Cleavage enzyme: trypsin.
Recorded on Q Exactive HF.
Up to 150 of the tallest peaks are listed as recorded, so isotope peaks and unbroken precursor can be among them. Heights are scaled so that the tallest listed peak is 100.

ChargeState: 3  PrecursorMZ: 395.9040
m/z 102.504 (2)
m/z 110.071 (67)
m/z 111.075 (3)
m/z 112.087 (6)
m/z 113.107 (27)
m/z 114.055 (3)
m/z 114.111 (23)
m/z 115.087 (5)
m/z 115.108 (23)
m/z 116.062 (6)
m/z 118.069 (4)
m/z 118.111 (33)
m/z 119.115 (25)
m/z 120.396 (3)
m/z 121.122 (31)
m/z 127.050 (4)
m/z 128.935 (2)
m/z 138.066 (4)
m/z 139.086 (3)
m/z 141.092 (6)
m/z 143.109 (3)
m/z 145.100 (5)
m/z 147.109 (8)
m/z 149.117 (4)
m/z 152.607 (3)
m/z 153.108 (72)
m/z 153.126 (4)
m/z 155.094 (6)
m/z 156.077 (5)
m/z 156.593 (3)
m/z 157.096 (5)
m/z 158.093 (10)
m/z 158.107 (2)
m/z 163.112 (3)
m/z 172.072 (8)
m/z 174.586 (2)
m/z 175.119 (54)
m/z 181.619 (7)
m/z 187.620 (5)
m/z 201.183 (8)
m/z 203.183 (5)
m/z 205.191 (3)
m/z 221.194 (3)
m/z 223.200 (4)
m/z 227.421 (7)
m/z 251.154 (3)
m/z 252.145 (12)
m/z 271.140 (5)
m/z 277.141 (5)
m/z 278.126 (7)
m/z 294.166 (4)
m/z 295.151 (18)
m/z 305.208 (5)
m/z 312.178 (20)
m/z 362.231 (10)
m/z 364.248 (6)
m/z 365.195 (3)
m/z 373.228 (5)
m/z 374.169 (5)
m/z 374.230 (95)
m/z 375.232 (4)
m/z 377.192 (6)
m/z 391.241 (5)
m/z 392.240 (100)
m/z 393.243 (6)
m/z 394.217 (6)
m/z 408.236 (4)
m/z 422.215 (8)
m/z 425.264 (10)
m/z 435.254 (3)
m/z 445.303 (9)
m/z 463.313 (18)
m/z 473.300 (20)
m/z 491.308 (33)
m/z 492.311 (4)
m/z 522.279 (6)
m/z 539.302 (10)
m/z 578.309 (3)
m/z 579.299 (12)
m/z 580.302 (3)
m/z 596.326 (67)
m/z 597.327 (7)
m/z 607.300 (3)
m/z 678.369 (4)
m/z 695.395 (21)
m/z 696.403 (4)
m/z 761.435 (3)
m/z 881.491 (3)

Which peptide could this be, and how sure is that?
(itraq8)-SVVGNLHR
Probability: 99%
Close rivals: none found

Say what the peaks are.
[(110.071, "imm. H"), (111.075, "imm. H M+1"), (112.087, "imm. R-NH3"), (113.107, "tag reporter"), (114.111, "tag reporter"), (115.108, "tag reporter"), (118.111, "tag reporter"), (119.115, "tag reporter"), (121.122, "tag reporter"), (156.593, "y2++"), (157.096, "int. VG"), (158.093, "y1-NH3"), (172.072, "int. GN"), (175.119, "y1"), (271.140, "int. VGN"), (294.166, "y2-H2O"), (295.151, "y2-NH3"), (312.178, "y2"), (364.248, "a1"), (365.195, "int. NLH"), (392.240, "b1"), (393.243, "b1 M+1"), (408.236, "y3-NH3"), (422.215, "int. GNLH"), (425.264, "y3"), (463.313, "a2"), (473.300, "b2-H2O"), (491.308, "b2"), (492.311, "b2 M+1"), (522.279, "y4-NH3"), (539.302, "y4"), (579.299, "y5-NH3"), (580.302, "y5-NH3 M+1"), (596.326, "y5"), (597.327, "y5 M+1"), (678.369, "y6-NH3"), (695.395, "y6"), (696.403, "y6 M+1"), (761.435, "b5")]

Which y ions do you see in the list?
y1, y2, y3, y4, y5 and y6.

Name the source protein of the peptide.
SAM-dependent MTase RsmB/NOP-type domain-containing protein (A0A8C2ND94), residues 628 to 635 (other genes whose proteins hold it: 2).

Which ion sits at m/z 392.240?
m/z: 392.240 | Ion: b1 | Description: the first residue (S), charge 1+